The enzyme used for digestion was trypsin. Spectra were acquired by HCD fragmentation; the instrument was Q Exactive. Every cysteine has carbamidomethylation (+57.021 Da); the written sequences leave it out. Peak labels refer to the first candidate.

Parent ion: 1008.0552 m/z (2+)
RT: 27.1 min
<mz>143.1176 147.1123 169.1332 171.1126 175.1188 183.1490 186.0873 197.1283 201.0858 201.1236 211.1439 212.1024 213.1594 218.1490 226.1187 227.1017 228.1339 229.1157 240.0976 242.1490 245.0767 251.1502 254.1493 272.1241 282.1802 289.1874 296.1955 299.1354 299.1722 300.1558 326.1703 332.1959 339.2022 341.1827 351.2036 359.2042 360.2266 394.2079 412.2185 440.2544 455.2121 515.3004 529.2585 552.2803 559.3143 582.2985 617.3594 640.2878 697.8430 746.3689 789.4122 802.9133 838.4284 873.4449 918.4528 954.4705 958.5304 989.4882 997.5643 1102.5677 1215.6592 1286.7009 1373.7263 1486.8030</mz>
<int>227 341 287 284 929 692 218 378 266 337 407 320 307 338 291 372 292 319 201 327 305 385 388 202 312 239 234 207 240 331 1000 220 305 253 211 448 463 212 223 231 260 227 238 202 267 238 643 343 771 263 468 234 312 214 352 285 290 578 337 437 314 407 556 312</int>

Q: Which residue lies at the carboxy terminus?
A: R, that is, arginine.

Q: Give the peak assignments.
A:
175.12 y1 +R
617.36 y5
789.41 y7 +GD
918.45 y8 +E
989.49 y9 +A
1102.57 y10 +I
1215.66 y11 +L
1286.70 y12 +A
1373.73 y13 +S
1486.80 y14 +I
212.10 b3-H2O
299.14 b4-H2O
412.22 b5-H2O

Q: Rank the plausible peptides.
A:
1. ASASLVISALIAEGDTLIDR, very strong, 99%

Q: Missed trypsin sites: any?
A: Missed sites: 0.

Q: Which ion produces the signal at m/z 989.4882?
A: m/z 989.4882 corresponds to y9, i.e. the last 9 residues (AEGDTLIDR), charge 1+.

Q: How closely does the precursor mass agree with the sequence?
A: Error in ppm: +0.6 (calculated m/z 1008.0546).

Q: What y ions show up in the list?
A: y1, y5, y7, y8, y9, y10, y11, y12, y13 and y14.